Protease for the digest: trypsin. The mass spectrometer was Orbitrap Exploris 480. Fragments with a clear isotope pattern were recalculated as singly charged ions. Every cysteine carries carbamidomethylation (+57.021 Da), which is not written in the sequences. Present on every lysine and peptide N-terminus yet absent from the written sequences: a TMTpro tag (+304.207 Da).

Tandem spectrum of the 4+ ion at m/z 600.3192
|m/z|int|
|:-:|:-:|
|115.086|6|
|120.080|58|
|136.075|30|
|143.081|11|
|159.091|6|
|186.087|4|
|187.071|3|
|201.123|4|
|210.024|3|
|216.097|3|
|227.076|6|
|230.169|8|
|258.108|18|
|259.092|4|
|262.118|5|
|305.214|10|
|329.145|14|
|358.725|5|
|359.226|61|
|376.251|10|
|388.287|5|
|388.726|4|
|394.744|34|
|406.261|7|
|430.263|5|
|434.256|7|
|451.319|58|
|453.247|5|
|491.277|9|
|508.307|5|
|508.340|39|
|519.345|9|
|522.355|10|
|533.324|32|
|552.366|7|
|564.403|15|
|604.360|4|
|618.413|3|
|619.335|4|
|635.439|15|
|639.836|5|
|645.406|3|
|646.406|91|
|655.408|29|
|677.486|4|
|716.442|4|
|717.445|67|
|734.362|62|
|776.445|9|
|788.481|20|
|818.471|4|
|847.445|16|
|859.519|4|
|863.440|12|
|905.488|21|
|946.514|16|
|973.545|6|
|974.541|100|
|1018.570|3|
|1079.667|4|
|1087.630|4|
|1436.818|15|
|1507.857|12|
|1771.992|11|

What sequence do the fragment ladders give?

The precursor m/z of 600.3192 at charge 4+ translates to a neutral mass of 2397.248 Da.

Starting from water plus a proton (19.018), the y series reads from the C-terminus:
y1 451.319: +432.301 = K(+304.21)
y2 508.340: +57.021 = G
y3 655.408: +147.068 = F
y4 818.471: +163.063 = Y
Between the last y ion and the whole peptide (MH+): 1579.78 = a gap, not read here

With a proton (1.007) as the starting point, the b ladder from the N-terminus reads:
b1 376.251: +375.244 = A with the terminal +304.21
b2 491.277: +115.026 = D
b3 619.335: +128.058 = Q
b4 734.362: +115.027 = D
b5 847.445: +113.083 = L/I
b6 946.514: +99.069 = V

Across the two ladders, b 946.514 to the complement of y 818.471: 634.28 = a gap, not read here

That gives ADQDLV[gap 634.28]YFGK; these steps do not settle the rest. Mass does not tell L from I, so L stands for either.

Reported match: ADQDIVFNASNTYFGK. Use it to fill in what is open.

- FNASNT: calculated 634.271, observed 634.28
Its calculated mass is 2397.246 Da, and the precursor gives 2397.248.

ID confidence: 99%
Matched peaks:
120.08,imm(F)
136.08,imm(Y)
305.21,tag ion
376.25,b1
451.32,y1
491.28,b2
508.34,y2
619.34,b3
655.41,y3
734.36,b4
818.47,y4
847.45,b5
946.51,b6